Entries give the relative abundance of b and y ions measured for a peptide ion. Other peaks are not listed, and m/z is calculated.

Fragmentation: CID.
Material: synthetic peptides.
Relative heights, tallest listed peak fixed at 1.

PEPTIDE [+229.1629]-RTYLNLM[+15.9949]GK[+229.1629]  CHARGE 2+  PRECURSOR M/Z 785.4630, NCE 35
> 376.276|0.25 y_1
> 386.271|0.31 b_1
> 404.233|0.09 y_5++
> 433.297|0.30 y_2
> 487.319|0.06 b_2
> 495.800|0.03 b_6++
> 569.318|0.02 b_7++
> 580.333|0.14 y_3
> 597.829|0.05 b_8++
> 650.382|0.09 b_3
> 693.417|0.25 y_4
> 763.466|1.00 b_4
> 807.460|0.16 y_5
> 877.509|0.22 b_5
> 920.544|0.09 y_6
> 990.593|0.22 b_6
> 1083.607|0.12 y_7
> 1137.629|0.12 b_7
> 1184.655|0.27 y_8
> 1194.650|0.11 b_8

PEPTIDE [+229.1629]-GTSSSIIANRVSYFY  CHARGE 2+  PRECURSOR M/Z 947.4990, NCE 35
> 287.192|0.01 b_1
> 329.150|0.27 y_2
> 388.239|0.05 b_2
> 475.271|0.05 b_3
> 562.303|0.07 b_4
> 608.846|0.21 b_10++
> 623.335|0.03 y_10++
> 649.335|0.24 b_5
> 658.380|0.08 b_11++
> 666.851|0.01 y_11++
> 701.896|0.26 b_12++
> 753.883|0.01 y_13++
> 762.419|0.44 b_6
> 783.428|0.56 b_13++
> 804.407|0.01 y_14++
> 834.414|0.15 y_6
> 856.962|1.00 b_14++
> 875.504|0.48 b_7
> 1019.495|0.21 y_8
> 1060.584|0.13 b_9
> 1132.579|0.24 y_9
> 1216.685|0.02 b_10
> 1245.663|0.12 y_10
> 1315.753|0.03 b_11
> 1332.695|0.12 y_11
> 1402.785|0.02 b_12
> 1419.727|0.10 y_12
> 1506.759|0.10 y_13
> 1565.849|0.02 b_13
> 1607.806|0.08 y_14

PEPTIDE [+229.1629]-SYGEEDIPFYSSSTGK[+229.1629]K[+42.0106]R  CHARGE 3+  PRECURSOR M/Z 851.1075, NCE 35
> 317.202|0.04 b_1
> 345.224|0.02 y_2
> 380.256|0.02 y_4++
> 430.779|0.01 y_5++
> 474.295|0.02 y_6++
> 480.266|0.04 b_2
> 517.811|0.02 y_7++
> 537.287|0.03 b_3
> 561.327|0.05 y_8++
> 642.859|0.08 y_9++
> 666.330|0.11 b_4
> 702.482|0.02 y_3
> 716.393|0.04 y_10++
> 759.504|0.06 y_4
> 764.920|0.61 y_11++
> 795.372|0.09 b_5
> 821.462|1.00 y_12++
> 860.552|0.04 y_5
> 878.975|0.05 y_13++
> 910.399|0.89 b_6
> 943.497|0.10 y_14++
> 947.584|0.07 y_6
> 1008.018|0.03 y_15++
> 1023.483|0.39 b_7
> 1034.616|0.08 y_7
> 1036.529|0.10 y_16++
> 1104.049|0.05 b_16++
> 1118.060|0.12 y_17++
> 1120.536|0.02 b_8
> 1121.648|0.15 y_8
> 1189.102|0.18 b_17++
> 1267.604|0.06 b_9
> 1284.711|0.06 y_9
> 1430.668|0.02 b_10
> 1431.779|0.04 y_10
> 1528.832|0.11 y_11

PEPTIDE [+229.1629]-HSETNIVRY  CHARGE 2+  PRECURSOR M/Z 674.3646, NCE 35
> 338.182|0.06 y_2
> 342.679|0.03 b_4++
> 367.229|0.27 b_1
> 399.701|0.39 b_5++
> 437.251|0.06 y_3
> 447.738|0.06 y_7++
> 454.261|0.12 b_2
> 456.243|0.33 b_6++
> 505.777|0.06 b_7++
> 550.335|0.06 y_4
> 583.304|1.00 b_3
> 664.378|0.09 y_5
> 684.351|0.06 b_4
> 765.425|0.48 y_6
> 798.394|0.30 b_5
> 894.468|0.15 y_7
> 911.478|0.30 b_6
> 981.500|0.76 y_8
> 1010.547|0.24 b_7